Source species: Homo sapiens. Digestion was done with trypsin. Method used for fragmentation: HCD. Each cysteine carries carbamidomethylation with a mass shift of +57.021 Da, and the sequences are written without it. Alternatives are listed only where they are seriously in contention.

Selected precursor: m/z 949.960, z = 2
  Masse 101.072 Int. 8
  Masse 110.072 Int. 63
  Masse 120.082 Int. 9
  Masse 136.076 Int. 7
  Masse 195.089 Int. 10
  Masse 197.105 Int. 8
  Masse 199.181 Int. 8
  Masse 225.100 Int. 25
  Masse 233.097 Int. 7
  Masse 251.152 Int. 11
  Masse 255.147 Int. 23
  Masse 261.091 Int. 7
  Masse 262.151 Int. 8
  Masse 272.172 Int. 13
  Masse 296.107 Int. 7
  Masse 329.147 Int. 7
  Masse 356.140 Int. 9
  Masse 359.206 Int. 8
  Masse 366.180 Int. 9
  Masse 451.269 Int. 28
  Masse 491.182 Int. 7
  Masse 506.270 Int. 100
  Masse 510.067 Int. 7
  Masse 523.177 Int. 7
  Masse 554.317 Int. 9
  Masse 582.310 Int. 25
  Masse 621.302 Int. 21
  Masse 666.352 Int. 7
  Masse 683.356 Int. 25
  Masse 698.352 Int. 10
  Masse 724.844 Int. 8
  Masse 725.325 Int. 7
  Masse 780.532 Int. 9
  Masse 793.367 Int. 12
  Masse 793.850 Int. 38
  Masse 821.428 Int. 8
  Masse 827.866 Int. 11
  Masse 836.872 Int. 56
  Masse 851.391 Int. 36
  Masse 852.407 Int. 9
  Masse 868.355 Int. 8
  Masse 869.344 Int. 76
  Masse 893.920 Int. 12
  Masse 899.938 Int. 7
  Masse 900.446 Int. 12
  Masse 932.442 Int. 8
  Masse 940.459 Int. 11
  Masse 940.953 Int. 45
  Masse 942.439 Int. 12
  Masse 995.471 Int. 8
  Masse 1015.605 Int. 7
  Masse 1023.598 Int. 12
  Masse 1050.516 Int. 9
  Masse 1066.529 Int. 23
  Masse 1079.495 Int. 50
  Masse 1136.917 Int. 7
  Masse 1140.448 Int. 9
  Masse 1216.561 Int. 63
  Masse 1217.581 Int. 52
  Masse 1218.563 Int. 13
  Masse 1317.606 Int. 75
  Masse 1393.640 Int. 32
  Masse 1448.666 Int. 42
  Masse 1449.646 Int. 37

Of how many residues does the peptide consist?
It has 16 residues.

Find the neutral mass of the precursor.
1897.905 Da, which is the difference m/z − 1.00728 multiplied by 2.

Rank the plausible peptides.
1. ILSHMTHEVTEDFSPR	firm, 99%

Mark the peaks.
506.270 is y4+, 1317.606 is y11+, 110.072 is imm. H, 1216.561 is y10+, 836.872 is y14++, 1079.495 is y9+, 940.953 is p-H2O++, 1448.666 is y12+, 851.391 is y7+, 1393.640 is b12+, 451.269 is b4+, 225.100 is internal-SH, 582.310 is b5+, 683.356 is b6+, 255.147 is y2-NH3+, 621.302 is y5+, 272.172 is y2+, 793.367 is y13++, 827.866 is y14-H2O++, 356.140 is internal-SHM, 120.082 is imm. F, 366.180 is internal-HEV, 554.317 is a5+, 359.206 is y3+, 197.105 is internal-SH-CO, 932.442 is y8-H2O+, 199.181 is a2+, 233.097 is internal-MT